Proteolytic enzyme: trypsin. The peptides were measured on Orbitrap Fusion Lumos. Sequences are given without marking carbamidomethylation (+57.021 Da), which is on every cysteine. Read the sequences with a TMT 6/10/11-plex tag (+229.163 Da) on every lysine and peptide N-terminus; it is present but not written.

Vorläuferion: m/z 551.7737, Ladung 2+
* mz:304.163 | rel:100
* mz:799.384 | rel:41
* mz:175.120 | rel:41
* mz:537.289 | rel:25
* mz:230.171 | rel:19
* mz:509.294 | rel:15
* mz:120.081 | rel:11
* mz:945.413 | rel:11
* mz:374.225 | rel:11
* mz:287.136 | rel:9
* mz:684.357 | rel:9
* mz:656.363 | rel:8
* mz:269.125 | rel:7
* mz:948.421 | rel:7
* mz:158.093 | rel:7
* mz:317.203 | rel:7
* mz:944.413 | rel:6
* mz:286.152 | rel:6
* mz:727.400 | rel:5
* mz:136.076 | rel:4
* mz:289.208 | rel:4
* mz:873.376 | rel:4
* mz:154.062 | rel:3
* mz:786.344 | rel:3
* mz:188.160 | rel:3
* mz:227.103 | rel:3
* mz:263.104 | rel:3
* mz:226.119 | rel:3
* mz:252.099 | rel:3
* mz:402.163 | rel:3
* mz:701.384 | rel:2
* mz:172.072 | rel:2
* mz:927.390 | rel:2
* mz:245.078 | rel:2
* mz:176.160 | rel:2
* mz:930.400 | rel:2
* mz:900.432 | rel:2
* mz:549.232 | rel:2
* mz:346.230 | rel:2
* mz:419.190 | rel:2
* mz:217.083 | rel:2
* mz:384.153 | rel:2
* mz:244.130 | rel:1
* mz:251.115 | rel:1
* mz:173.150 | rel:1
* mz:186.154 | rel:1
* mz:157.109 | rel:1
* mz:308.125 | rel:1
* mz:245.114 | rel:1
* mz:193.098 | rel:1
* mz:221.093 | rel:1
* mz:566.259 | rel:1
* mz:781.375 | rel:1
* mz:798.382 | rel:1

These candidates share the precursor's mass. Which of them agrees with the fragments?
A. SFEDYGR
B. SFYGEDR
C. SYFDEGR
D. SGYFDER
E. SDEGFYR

D, which is SGYFDER.

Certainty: 0.99
Annotated peaks: immonium F at 120.081, immonium Y at 136.076, y1-H2O at 157.109, y1-NH3 at 158.093, y1 at 175.120, int. GY-CO at 193.098, int. DE-CO at 217.083, int. GY at 221.093, intact tag at 230.171, int. DE at 245.078, int. FD at 263.104, y2-H2O at 286.152, y2-NH3 at 287.136, a1 at 289.208, y2 at 304.163, b1 at 317.203, a2 at 346.230, b2 at 374.225, y3-NH3 at 402.163, y3 at 419.190, a3 at 509.294, b3 at 537.289, y4-NH3 at 549.232, y4 at 566.259, a4 at 656.363, b4 at 684.357, b5-H2O at 781.375, y6 at 786.344, b5 at 799.384